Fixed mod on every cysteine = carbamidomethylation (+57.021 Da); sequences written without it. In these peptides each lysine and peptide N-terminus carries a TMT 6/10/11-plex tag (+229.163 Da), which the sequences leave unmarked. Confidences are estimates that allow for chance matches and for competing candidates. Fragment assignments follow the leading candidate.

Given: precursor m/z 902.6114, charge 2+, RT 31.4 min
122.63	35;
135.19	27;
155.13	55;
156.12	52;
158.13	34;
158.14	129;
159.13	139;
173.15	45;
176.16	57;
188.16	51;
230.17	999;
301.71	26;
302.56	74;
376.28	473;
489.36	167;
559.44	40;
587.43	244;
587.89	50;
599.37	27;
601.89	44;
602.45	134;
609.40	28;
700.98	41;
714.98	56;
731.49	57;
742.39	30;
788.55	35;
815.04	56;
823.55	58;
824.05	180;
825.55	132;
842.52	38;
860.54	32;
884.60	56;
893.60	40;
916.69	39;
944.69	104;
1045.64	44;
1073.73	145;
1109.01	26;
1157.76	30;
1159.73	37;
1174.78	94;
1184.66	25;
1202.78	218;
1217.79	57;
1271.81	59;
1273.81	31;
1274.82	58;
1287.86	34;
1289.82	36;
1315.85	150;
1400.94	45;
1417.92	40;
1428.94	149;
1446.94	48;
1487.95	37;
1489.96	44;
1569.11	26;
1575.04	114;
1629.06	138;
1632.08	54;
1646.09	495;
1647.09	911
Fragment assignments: y1 +K = 376.28, y2 +L = 489.36, y3 +L = 602.45, y4 +E = 731.49, y5 +E = 860.54, y6 +K = 1217.79, y6 2+ = 609.40, b1 +K = 587.43, b2 +K = 944.69, b3 +E = 1073.73, b4 +E = 1202.78, b4 2+ = 601.89, b5 +L = 1315.85, b6 +L = 1428.94, b6 2+ = 714.98, y5-H2O = 842.52, a1 = 559.44, a2 = 916.69, a4 = 1174.78, a5 = 1287.86, a6 = 1400.94, parent-H2O 2+ = 893.60, cleaved tag = 230.17
Interpretation: KKEELLK (45%) or KKEEIIK (45%) or KKEEILK (5%)
The I/L forms fit the peaks equally well.
Neutral mass: 1803.208 Da

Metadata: The specimen is from Mus musculus. Digestion protease: trypsin. Data acquired on Q Exactive HF.